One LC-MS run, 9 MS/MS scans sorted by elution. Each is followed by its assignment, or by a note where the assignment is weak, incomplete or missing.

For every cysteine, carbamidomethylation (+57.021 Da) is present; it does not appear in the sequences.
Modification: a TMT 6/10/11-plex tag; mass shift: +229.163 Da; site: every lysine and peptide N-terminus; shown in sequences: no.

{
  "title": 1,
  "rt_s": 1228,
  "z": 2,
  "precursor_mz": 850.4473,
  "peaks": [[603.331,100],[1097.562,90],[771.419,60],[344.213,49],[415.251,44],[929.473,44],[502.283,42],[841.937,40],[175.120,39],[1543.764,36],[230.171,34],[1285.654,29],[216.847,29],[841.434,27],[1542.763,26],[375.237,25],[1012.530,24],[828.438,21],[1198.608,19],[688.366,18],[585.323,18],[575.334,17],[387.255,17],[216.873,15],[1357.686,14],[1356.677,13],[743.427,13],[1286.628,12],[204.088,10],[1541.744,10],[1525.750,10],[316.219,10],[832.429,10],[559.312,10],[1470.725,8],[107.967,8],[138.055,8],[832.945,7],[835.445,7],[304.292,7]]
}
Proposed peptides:
1) NASTPAPGSP[+15.9949]AESLR - more likely than not
Labelled peaks: y1 (175.12), cleaved tag (230.17), a1 (316.22), b1 (344.21), y3 (375.24), a2 (387.26), b2 (415.25), b3 (502.28), a4 (575.33), b4-H2O (585.32), b4 (603.33), y6 (688.37), a6 (743.43), b6 (771.42), y8 (832.43), precursor-H2O++ (841.43), precursor-NH3++ (841.94), y9 (929.47), b9 (1012.53), y11 (1097.56), y12 (1198.61), y13 (1285.65), y14 (1356.68), y14 isotope (1357.69)

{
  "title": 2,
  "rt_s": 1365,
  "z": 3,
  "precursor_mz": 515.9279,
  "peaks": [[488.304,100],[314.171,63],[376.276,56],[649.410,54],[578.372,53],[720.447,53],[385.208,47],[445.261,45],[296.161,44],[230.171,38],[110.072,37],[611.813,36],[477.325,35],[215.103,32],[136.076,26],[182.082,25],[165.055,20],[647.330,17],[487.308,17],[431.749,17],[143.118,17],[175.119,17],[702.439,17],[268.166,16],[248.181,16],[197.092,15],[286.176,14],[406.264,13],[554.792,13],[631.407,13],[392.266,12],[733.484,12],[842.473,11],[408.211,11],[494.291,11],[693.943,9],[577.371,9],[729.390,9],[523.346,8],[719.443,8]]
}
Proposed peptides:
1) FSQHLHENAAY - highly likely
Monoisotopic mass: 1544.7575 Da
Error: +2.8 ppm
Share of listed intensity explained: 20%
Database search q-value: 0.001
Species: Rattus norvegicus
Termini: one end was not made by the enzyme
Labelled peaks: immonium H (110.07), immonium Y (136.08), y1 (182.08), cleaved tag (230.17), b7++ (554.79), b8++ (611.81), b9++ (647.33), b4 (729.39), b5 (842.47)

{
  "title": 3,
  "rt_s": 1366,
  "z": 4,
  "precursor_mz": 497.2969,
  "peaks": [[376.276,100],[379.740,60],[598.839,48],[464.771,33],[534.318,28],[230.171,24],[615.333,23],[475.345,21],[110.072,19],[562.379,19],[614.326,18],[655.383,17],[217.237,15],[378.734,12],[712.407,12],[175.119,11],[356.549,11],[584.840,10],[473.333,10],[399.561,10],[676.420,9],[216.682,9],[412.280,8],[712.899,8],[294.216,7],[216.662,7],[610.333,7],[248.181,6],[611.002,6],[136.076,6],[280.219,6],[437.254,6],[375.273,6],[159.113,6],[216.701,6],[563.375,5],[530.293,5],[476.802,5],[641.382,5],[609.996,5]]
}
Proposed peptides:
1) KVHEDELNSVK at M+1 - almost certain
Monoisotopic mass: 1984.1562 Da
Share of listed intensity explained: 55%
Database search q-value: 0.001
Labelled peaks: immonium H (110.07), cleaved tag (230.17), b1++ (294.22), b5+++ (356.55), y1 (376.28), b6+++ (399.56), b3++ (412.28), b7+++ (437.25), y2 (475.35), b4++ (476.80), b5++ (534.32), y3 (562.38), b6++ (598.84), b7++ (655.38), y4 (676.42), b8++ (712.41)

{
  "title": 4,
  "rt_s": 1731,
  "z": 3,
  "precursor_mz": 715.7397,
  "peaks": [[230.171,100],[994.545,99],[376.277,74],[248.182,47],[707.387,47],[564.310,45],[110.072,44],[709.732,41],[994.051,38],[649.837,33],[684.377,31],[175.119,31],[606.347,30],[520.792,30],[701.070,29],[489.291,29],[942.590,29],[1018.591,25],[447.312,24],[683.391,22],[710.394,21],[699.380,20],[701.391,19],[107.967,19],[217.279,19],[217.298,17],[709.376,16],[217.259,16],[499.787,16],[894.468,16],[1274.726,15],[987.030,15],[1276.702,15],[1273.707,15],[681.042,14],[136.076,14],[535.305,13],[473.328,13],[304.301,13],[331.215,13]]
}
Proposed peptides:
1) KQSTDEEVTSLAK with a sodium ion in place of a proton (+21.982 Da); the site is not settled - highly likely
Species: Rattus norvegicus
Labelled peaks: cleaved tag (230.17), y1 (376.28), y2 (447.31), y7++ (499.79), y8++ (564.31), b7++ (649.84), b8++ (699.38), precursor-H2O+++ (709.73), b5 (1018.59)

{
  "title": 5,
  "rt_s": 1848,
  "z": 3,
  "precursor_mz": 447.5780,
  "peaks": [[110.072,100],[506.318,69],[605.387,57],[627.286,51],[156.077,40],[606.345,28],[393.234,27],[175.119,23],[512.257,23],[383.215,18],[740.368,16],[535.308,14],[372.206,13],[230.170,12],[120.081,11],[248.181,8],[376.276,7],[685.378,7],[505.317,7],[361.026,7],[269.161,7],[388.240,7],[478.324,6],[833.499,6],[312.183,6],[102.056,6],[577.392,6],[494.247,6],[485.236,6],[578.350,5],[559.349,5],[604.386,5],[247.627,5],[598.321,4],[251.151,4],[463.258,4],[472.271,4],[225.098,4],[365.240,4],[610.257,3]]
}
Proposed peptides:
1) GTFAHLSELH - almost certain
Monoisotopic mass: 1339.7087 Da
Error: +2.6 ppm
Share of listed intensity explained: 41%
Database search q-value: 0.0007
Termini: one end was not made by the enzyme
Labelled peaks: immonium E (102.06), immonium H (110.07), immonium F (120.08), y1 (156.08), cleaved tag (230.17), y2-H2O (251.15), y2 (269.16), b5++ (372.21), b2 (388.24), b7-H2O++ (463.26), y4 (485.24), b3 (535.31), a4 (578.35), y5 (598.32), b4 (606.35)

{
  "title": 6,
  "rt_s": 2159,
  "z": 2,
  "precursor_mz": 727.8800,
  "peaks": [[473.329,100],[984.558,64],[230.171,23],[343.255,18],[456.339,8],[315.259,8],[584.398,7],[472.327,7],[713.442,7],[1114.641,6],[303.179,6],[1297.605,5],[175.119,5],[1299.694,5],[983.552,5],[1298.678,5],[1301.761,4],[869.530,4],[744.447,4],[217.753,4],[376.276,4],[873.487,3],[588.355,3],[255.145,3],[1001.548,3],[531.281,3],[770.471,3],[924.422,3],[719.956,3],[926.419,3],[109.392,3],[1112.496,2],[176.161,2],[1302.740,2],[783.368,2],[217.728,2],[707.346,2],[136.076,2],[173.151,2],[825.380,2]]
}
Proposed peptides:
1) LFEENYASPR - about even
Labelled peaks: immonium Y (136.08), y1 (175.12), cleaved tag (230.17), y2-NH3 (255.15), a1 (315.26), b1 (343.26), y6 (707.35), y9 (1112.50)

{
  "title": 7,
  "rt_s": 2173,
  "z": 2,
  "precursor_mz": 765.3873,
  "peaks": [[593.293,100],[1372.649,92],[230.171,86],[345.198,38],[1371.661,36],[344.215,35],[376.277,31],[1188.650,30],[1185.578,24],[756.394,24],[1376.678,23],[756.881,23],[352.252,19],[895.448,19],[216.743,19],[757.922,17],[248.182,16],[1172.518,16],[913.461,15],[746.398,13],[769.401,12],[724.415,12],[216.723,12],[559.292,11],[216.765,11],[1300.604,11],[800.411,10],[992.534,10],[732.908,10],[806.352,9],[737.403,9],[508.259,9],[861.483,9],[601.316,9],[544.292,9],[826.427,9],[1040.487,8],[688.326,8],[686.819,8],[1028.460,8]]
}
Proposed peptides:
1) DYFEQYGK + a sodium ion in place of a proton (+21.982 Da) (site open) - highly likely
Species: Rattus norvegicus
Labelled peaks: cleaved tag (230.17), b1 (345.20), y1 (376.28), b2 (508.26), y7++ (593.29), y4 (724.42), precursor-H2O++ (756.39), precursor-NH3++ (756.88), b4 (806.35), y7 (1185.58)

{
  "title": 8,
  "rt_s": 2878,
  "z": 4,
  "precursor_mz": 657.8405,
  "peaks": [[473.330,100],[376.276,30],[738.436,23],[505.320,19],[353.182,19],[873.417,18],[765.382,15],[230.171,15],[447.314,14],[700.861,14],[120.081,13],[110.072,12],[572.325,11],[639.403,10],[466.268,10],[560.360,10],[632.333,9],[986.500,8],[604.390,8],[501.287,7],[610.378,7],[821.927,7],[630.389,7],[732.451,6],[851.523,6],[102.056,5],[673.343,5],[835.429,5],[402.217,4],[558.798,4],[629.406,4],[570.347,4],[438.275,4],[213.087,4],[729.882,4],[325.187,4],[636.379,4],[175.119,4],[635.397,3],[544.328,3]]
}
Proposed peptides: no reliable match

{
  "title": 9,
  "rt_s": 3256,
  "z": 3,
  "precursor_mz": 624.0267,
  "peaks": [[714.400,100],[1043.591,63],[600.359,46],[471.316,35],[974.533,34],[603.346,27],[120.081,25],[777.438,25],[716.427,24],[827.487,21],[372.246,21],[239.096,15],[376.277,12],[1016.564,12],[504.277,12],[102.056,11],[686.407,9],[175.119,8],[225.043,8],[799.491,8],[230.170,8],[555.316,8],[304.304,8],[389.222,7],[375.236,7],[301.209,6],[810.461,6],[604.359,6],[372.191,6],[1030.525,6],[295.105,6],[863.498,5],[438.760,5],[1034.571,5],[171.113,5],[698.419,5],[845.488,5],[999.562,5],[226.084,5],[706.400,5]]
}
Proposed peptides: unidentified

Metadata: Sample: Rattus norvegicus. Sample details: material: adenohypophysis; multiplexed conditions: negative control and GnRH (gonadorelin) treated. The protease here was trypsin. Mass spectrometer Q Exactive HF, fragmentation HCD.